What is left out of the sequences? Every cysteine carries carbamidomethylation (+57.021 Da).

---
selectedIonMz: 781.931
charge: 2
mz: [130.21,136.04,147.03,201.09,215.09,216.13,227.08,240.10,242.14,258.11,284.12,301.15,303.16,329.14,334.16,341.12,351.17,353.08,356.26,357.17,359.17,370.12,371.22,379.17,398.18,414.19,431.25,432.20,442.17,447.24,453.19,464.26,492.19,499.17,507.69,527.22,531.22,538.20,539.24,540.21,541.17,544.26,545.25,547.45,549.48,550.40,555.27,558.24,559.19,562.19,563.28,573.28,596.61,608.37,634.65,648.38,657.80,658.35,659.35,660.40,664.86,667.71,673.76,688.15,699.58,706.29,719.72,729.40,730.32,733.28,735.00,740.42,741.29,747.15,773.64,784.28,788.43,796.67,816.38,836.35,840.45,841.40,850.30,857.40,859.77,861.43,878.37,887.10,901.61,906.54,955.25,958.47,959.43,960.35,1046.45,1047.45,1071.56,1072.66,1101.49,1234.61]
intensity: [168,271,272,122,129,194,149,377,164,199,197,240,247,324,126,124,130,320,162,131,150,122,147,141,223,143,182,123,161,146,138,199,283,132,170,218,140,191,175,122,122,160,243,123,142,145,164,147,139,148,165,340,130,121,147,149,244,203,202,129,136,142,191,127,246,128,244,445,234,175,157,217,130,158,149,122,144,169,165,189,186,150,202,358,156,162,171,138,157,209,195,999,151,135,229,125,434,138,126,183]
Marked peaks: 147.03 -> y1 +K, 303.16 -> y3 +GV, 431.25 -> y4 +Q, 544.26 -> y5 +L, 658.35 -> y6 +N, 729.40 -> y7 +A, 857.40 -> y8 +Q, 958.47 -> y9 +T, 1071.56 -> y10 +L, 1234.61 -> y11 +Y, 201.09 -> b2 +LS, 258.11 -> b3 +G, 329.14 -> b4 +A, 492.19 -> b5 +Y, 706.29 -> b7 +LT, 414.19 -> y4-NH3, 840.45 -> y8-NH3, 240.10 -> b3-H2O, 816.38 -> b8-H2O, 301.15 -> a4, 136.04 -> Imm-Y, 730.32 -> y7 isotope, 959.43 -> y9 isotope, 1072.66 -> y10 isotope
Best hit: LSGAYLTQANLQGVK [secure, 99%]
Modifications: none; Chemical formula: C69H115N19O22; Theoretical neutral mass: 1561.8464 Da; Cleavages seen: 12 of 14; Source protein: Pentapeptide repeat (Tery_3276, Q10ZD6); Taxon: Trichodesmium erythraeum; Order not shown by the fragments: L1-S2, G13-V14

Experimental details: The sample derives from Trichodesmium erythraeum IMS101. The sample: strain: IMS101. The protease here was trypsin. Spectra from Orbitrap Fusion. Fragment masses are of low resolution, good to about 0.5 m/z.